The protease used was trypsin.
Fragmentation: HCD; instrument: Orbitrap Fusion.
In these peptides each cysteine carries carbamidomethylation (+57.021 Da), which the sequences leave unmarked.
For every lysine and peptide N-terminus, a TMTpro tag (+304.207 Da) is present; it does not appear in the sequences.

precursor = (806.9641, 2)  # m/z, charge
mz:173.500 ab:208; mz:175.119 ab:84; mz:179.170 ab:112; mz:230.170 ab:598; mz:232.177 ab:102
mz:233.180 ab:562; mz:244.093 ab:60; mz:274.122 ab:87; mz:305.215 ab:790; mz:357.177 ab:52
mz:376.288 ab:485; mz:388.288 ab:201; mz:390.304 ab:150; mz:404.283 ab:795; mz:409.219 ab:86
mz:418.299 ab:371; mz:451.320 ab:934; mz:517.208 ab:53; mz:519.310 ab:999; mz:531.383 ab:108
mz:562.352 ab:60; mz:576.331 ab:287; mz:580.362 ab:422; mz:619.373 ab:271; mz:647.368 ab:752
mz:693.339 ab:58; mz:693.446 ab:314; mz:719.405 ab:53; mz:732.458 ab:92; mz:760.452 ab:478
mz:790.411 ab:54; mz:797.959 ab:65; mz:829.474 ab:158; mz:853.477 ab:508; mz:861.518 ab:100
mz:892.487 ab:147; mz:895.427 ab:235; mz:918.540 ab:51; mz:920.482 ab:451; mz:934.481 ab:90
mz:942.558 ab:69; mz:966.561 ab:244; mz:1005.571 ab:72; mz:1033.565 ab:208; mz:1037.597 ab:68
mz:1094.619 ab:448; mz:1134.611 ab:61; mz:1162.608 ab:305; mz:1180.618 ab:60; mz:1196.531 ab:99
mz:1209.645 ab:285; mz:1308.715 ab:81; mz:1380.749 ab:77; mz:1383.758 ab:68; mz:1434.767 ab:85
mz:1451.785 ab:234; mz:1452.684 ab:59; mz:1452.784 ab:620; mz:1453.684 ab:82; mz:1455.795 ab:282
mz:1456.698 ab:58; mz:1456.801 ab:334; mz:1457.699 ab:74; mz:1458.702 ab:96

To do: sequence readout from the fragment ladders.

Precursor: m/z 806.9641; charge: 2+; neutral mass: 1611.914 Da.

The y series goes from the C-terminus, and its starting value is water plus a proton (19.018):
y1 451.320: +432.302 = K(+304.21)
y2 580.362: +129.042 = E
y3 693.446: +113.084 = L/I
y4 853.477: +160.031 = C(+57.02)
y5 966.561: +113.084 = L/I
y6 1037.597: +71.036 = A
y7 1094.619: +57.022 = G
y8 1209.645: +115.026 = D
Remainder from the last y ion to MH+: 403.28 = V with the terminal +304.21

Reading the b ions from the N-terminus, with a proton (1.007) as the start:
b1 404.283: +403.276 = V with the terminal +304.21
b2 519.310: +115.027 = D
b3 576.331: +57.021 = G
b4 647.368: +71.037 = A
b5 760.452: +113.084 = L/I
b6 920.482: +160.030 = C(+57.02)
b7 1033.565: +113.083 = L/I
b8 1162.608: +129.043 = E
Delta mass, final b ion to full peptide (MH+ minus water): 432.30 = K(+304.21)

Assigned peptide VDGALCLEK, theoretical mass 1611.915 Da. The ladders do not distinguish L from I.

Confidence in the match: 99%
Identified fragments: 244.093: int(DGA) | 274.122: int(LC) | 305.215: whole tag | 357.177: int(DGAL) | 376.288: a1 | 404.283: b1 | 451.320: y1 | 519.310: b2 | 562.352: y2-H2O | 576.331: b3 | 580.362: y2 | 619.373: a4 | 647.368: b4 | 693.446: y3 | 732.458: a5 | 760.452: b5 | 797.959: precursor-H2O^2 | 853.477: y4 | 892.487: a6 | 920.482: b6 | 966.561: y5 | 1005.571: a7 | 1033.565: b7 | 1037.597: y6 | 1094.619: y7 | 1134.611: a8 | 1162.608: b8 | 1209.645: y8